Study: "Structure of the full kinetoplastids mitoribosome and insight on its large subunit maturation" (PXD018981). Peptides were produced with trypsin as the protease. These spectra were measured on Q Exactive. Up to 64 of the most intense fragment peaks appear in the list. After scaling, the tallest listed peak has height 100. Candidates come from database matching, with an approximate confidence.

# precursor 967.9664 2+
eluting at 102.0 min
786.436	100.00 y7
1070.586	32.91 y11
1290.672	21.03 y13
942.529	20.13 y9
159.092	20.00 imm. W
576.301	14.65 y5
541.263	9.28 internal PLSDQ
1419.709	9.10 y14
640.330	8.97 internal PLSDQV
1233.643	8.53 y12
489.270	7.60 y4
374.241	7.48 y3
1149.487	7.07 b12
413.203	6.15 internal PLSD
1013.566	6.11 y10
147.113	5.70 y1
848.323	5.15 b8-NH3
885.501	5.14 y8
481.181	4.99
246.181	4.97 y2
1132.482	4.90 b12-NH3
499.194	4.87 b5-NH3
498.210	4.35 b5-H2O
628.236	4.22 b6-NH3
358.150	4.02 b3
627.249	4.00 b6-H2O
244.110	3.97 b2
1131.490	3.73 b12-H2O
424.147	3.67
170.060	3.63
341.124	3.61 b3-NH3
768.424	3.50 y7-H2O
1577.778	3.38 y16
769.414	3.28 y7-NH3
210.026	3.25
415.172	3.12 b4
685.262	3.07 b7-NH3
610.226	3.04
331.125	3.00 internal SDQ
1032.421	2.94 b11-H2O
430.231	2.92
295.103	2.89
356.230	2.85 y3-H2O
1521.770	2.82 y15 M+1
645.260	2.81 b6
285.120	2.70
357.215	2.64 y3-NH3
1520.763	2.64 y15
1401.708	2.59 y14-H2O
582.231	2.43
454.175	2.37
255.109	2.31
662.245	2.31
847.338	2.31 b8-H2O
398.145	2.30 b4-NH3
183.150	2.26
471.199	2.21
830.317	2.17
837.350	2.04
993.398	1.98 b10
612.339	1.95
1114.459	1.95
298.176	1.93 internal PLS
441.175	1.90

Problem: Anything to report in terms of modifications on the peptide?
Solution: None to report.

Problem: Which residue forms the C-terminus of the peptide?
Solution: K, that is, lysine.

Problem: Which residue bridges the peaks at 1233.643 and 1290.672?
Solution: The observed gap, 57.029, agrees with the residue mass of glycine (G), 57.021.

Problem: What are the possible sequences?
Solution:
- WGNGTEGYGAGVPLSDQVK: 99%